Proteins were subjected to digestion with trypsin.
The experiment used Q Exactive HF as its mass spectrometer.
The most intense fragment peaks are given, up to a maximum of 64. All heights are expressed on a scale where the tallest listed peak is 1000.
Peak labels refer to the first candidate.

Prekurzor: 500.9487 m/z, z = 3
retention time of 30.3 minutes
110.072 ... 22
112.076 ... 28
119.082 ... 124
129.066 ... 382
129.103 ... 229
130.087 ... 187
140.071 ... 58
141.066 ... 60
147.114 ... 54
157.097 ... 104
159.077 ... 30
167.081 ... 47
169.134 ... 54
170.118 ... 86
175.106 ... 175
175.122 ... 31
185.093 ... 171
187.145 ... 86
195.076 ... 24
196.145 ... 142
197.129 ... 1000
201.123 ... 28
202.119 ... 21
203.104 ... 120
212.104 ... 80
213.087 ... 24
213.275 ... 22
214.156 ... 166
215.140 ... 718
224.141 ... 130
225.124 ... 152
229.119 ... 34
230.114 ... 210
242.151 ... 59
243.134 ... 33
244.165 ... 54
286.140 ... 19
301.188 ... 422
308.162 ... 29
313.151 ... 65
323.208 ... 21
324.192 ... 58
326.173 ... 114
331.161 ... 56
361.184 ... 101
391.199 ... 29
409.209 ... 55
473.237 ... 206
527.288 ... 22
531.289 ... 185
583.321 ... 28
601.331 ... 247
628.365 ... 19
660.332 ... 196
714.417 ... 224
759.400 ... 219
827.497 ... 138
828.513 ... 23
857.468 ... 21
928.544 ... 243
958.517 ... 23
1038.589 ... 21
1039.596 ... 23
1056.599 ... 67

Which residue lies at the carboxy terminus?
Lysine (K)

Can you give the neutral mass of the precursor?
Taking the proton mass 1.00728 off the m/z and then multiplying by 3 gives 1499.824 Da.

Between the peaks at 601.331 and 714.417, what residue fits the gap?
Observed difference: 113.086. Matching residue: leucine or isoleucine (L/I). Residue mass: 113.084.

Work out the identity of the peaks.
215.140 is a2 | 301.188 is y3 | 601.331 is y6 | 928.544 is y9 | 129.103 is y1-H2O | 714.417 is y7 | 473.237 is y5 | 130.087 is y1-NH3 | 225.124 is b2-H2O | 827.497 is y8 | 326.173 is b3-H2O | 1056.599 is y10 | 313.151 is internal TTQ-H2O | 331.161 is internal TTQ | 244.165 is y2 | 147.114 is y1 | 243.134 is b2 | 583.321 is y6-H2O | 1039.596 is y10-H2O isotope | 1038.589 is y10-H2O

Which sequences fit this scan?
1) EITTQTLIKGDGPK - very high